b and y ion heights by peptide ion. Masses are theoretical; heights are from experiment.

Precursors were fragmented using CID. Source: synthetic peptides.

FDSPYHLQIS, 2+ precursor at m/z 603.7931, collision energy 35
219.1339	7	y2
263.1026	9	b2
350.1347	5	b3
374.1585	5	b6++
429.2294	1	y7++
460.2766	6	y4
472.7455	7	y8++
494.7298	13	b8++
530.2589	1	y9++
551.2719	100	b9++
597.3355	1	y5
747.3097	4	b6
760.3988	2	y6
857.4516	8	y7
860.3937	3	b7
944.4836	10	y8
988.4523	21	b8
1101.5364	2	b9

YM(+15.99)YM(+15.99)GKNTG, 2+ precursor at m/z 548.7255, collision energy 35
177.0870	4	y2
291.1299	3	y3
311.1060	31	b2
312.1445	4	y6++
393.6762	2	y7++
403.6642	4	b6++
419.2249	4	y4
460.6857	9	b7++
467.1939	8	y8++
474.1693	12	b3
476.2463	21	y5
511.2095	63	b8++
621.2047	16	b4
623.2817	12	y6
678.2262	4	b5
786.3451	100	y7
806.3212	16	b6
920.3641	13	b7
933.3805	4	y8

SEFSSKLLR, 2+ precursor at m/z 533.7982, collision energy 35
175.1190	8	y1
217.0819	20	b2
288.2030	7	y2
308.7107	3	y5++
352.2267	8	y6++
364.1503	6	b3
401.2871	17	y3
425.7609	100	y7++
451.1823	3	b4
490.2822	7	y8++
529.3820	5	y4
538.2144	1	b5
616.4141	24	y5
666.3093	2	b6
703.4461	43	y6
779.3934	4	b7
850.5145	37	y7
892.4775	5	b8

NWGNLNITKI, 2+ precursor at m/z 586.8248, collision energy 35
260.1969	14	y2
301.1295	26	b2
358.1510	5	b3
361.2445	21	y3
436.7636	2	y8++
472.1939	7	b4
474.3286	9	y4
521.2775	33	b9++
529.8033	25	y9++
699.3209	5	b6
701.4556	7	y6
812.4050	16	b7
815.4985	9	y7
872.5200	100	y8
913.4526	27	b8
1041.5476	5	b9

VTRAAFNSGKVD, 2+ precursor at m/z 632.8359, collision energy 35
233.1132	1	y2
357.2245	2	b3
361.2082	1	y3
418.2296	1	y4
428.2616	1	b4
499.2987	11	b5
505.2617	2	y5
516.7829	17	b10++
532.7778	2	y10++
566.3171	100	b11++
583.3016	2	y11++
619.3046	2	y6
646.3671	6	b6
760.4100	8	b7
766.3730	2	y7
847.4421	9	b8
904.4636	25	b9
908.4472	1	y9
1032.5585	11	b10

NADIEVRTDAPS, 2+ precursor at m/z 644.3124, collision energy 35
186.0873	2	b2
203.1026	22	y2
274.1397	6	y3
301.1143	8	b3
373.1956	9	y7++
389.1667	1	y4
414.1983	9	b4
490.2144	5	y5
494.2589	2	y9++
507.7462	2	b9++
543.2409	17	b5
551.7724	2	y10++
587.2910	4	y11++
591.7911	15	b11++
745.3839	15	y7
798.4105	9	b7
874.4265	34	y8
899.4581	4	b8
987.5106	12	y9
1014.4850	16	b9
1085.5222	100	b10
1102.5375	11	y10

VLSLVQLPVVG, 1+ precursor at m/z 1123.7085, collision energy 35
371.2289	1	y4
413.2758	2	b4
484.3130	4	y5
512.3442	3	b5
612.3715	4	y6
640.4028	13	b6
711.4399	1	y7
753.4869	100	b7
824.5240	1	y8
850.5397	3	b8
911.5560	1	y9
949.6081	27	b9
1048.6765	96	b10